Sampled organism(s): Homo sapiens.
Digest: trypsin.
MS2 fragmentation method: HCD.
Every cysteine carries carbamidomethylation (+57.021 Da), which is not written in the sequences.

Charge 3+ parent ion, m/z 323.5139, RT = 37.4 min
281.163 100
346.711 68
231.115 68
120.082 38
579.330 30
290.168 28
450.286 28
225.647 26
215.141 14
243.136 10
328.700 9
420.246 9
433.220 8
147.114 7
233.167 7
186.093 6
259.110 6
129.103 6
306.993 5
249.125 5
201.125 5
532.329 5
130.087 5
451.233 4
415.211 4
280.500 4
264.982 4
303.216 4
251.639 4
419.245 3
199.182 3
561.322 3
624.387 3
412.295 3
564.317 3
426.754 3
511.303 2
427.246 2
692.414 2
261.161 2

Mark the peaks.
120.082 = imm(F); 129.103 = y1-H2O; 130.087 = y1-NH3; 147.114 = y1; 215.141 = int(LE-CO); 225.647 = y3(2+); 233.167 = int(FL-CO); 243.136 = int(LE); 249.125 = a2; 259.110 = b2-H2O; 261.161 = int(FL); 280.500 = y6(3+); 281.163 = y4-H2O(2+); 290.168 = y4(2+); 303.216 = y2; 346.711 = y5(2+); 415.211 = int(EFR-H2O); 420.246 = y6(2+); 433.220 = int(EFR); 450.286 = y3; 561.322 = y4-H2O; 579.330 = y4; 692.414 = y5

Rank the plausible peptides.
1) EFLEFRK [99%]